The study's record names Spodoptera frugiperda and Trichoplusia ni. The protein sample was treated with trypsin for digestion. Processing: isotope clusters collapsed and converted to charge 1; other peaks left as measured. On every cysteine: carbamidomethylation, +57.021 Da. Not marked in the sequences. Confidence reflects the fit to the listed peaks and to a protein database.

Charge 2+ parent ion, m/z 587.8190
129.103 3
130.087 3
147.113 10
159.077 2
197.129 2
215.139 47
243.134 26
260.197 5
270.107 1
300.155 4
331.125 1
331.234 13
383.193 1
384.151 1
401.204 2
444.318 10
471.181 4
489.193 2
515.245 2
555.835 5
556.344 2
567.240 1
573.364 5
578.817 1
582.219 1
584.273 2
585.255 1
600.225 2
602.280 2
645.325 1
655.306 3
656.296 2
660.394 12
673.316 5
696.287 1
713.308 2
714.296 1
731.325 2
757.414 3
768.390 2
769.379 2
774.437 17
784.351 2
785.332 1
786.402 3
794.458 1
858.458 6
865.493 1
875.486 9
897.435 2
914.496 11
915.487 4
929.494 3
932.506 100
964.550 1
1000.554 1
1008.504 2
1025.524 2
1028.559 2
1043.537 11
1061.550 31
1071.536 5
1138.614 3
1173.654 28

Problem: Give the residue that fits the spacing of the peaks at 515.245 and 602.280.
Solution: Delta = 87.035; match: serine (S) (residue mass 87.032).

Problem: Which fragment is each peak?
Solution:
147.11  y1 +K
260.20  y2 +L
331.23  y3 +A
444.32  y4 +I
573.36  y5 +E
660.39  y6 +S
774.44  y7 +N
875.49  y8 +T
932.51  y9 +G
1061.55  y10 +E
243.13  b2 +LE
300.16  b3 +G
401.20  b4 +T
515.25  b5 +N
602.28  b6 +S
731.33  b7 +E
129.10  y1-H2O
130.09  y1-NH3
757.41  y7-NH3
858.46  y8-NH3
914.50  y9-H2O
915.49  y9-NH3
1043.54  y10-H2O
383.19  b4-H2O
584.27  b6-H2O
585.26  b6-NH3
713.31  b7-H2O
714.30  b7-NH3
897.44  b9-H2O
215.14  a2
578.82  p-H2O^2+
159.08  int(GT)
331.13  int(NSE)

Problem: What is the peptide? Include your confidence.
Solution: LEGTNSEIALK (very high)

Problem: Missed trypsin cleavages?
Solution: None.

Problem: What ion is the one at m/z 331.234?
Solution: m/z 331.234: y3, the last 3 residues (ALK), charge 1+.